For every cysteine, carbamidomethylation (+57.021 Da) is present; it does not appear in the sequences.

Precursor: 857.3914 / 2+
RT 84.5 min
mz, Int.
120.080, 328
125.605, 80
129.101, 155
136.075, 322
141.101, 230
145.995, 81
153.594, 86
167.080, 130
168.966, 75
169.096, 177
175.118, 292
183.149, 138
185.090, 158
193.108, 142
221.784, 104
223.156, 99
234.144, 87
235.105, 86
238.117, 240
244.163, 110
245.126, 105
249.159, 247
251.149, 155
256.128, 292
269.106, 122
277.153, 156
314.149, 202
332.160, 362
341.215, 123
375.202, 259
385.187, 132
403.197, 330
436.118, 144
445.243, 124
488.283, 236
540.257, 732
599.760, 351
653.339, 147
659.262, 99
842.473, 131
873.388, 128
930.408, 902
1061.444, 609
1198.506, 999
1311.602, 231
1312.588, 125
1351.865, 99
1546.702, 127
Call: APSFIHMGAFDFMSR 0.99
Modified residues: none; Elemental formula: C78H112N20O20S2; Calculated mass: 1712.7803 Da; Share of listed intensity explained: 73%; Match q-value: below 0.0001; Observed mass: 1712.768 Da
Fragment matches: {"y1": 175.118, "y4": 540.257, "y7": 873.388, "y8": 930.408, "y9": 1061.444, "y10": 1198.506, "y10++": 599.760, "y11": 1311.602, "b2": 169.096, "b3": 256.128, "b4": 403.197, "b6": 653.339, "y2-NH3": 245.126, "b3-H2O": 238.117, "b4-H2O": 385.187, "a2": 141.101, "a4": 375.202, "internal PS-H2O": 167.080, "internal PS": 185.090, "internal IH-CO": 223.156, "internal SF": 235.105, "internal IH": 251.149, "internal HM": 269.106, "internal PSF-H2O": 314.149, "internal PSF": 332.160, "internal PSFI": 445.243, "imm F": 120.080}

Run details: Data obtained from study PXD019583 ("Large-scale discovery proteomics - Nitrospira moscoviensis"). The sample was taken from Nitrospira moscoviensis. The digest was prepared with trypsin. The peptides were measured on Q Exactive.